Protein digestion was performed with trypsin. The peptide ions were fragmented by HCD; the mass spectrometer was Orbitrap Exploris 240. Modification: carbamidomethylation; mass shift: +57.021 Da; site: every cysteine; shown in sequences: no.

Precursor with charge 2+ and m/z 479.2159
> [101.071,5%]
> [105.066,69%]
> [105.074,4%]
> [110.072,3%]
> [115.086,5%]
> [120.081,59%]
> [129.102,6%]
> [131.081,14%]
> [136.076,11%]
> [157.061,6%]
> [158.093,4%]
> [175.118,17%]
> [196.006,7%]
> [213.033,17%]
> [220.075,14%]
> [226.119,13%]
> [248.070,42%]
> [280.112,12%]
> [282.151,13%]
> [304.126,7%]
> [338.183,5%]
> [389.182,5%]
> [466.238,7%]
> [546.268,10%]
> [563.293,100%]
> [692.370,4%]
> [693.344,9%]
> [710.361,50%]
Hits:
* SCFPQYR	secure
PTMs: only the fixed ones
Share of listed intensity explained: 70%
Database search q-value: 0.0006
Measured neutral mass: 956.417 Da
Fragment assignments:
563.293  y4
120.081  immonium F
710.361  y5
248.070  b2
175.118  y1
220.075  a2
226.119  PQ internal
282.151  y4(2+)
136.076  immonium Y
546.268  y4-NH3
693.344  y5-NH3
466.238  y3
389.182  PQY internal
338.183  y2
101.071  immonium Q
158.093  y1-NH3